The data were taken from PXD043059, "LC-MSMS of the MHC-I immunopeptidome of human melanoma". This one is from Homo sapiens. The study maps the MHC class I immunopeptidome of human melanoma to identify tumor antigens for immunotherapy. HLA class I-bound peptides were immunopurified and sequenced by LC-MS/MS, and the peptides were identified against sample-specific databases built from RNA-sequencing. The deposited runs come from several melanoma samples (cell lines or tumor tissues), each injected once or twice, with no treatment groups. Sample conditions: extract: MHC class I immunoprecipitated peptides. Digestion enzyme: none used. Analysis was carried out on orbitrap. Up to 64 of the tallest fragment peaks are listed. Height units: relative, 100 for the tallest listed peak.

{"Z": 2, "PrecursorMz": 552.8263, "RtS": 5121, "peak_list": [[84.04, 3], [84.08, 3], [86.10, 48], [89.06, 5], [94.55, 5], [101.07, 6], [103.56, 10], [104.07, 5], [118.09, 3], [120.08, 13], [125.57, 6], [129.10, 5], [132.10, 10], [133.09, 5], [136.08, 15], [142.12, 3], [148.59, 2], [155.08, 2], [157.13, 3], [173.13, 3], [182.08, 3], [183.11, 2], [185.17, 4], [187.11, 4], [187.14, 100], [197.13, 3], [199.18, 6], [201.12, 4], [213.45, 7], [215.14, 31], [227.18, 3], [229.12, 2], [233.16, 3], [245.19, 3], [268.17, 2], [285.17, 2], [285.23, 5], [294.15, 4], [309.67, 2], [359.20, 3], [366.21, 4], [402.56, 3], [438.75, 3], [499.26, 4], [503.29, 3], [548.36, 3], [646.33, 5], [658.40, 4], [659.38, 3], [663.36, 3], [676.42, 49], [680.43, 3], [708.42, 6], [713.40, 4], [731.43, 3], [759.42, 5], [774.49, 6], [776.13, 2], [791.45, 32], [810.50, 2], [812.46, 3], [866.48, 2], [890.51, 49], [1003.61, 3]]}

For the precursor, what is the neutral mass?
Multiplying (m/z − 1.00728) by 2 gives a neutral mass of 1103.638 Da.

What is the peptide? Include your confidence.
{"TLVDQRFLI": 0.99}

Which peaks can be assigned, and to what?
mz,ion
132.10,y1
245.19,y2
548.36,y4
676.42,y5
791.45,y6
890.51,y7
215.14,b2
713.40,b6
227.18,y2-H2O
659.38,y5-NH3
197.13,b2-H2O
187.14,a2
285.17,int QR
499.26,int VDQR
84.04,imm Q-NH3
86.10,imm L/I
101.07,imm Q
120.08,imm F

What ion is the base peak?
At m/z 187.14: a2, corresponding to the first 2 residues (TL), charge 1+, minus CO.

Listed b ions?
b2 and b6.

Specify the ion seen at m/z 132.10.
The ion y1 gives the peak at m/z 132.10; it corresponds to the last residue (I), charge 1+.

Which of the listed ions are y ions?
y1, y2, y4, y5, y6 and y7.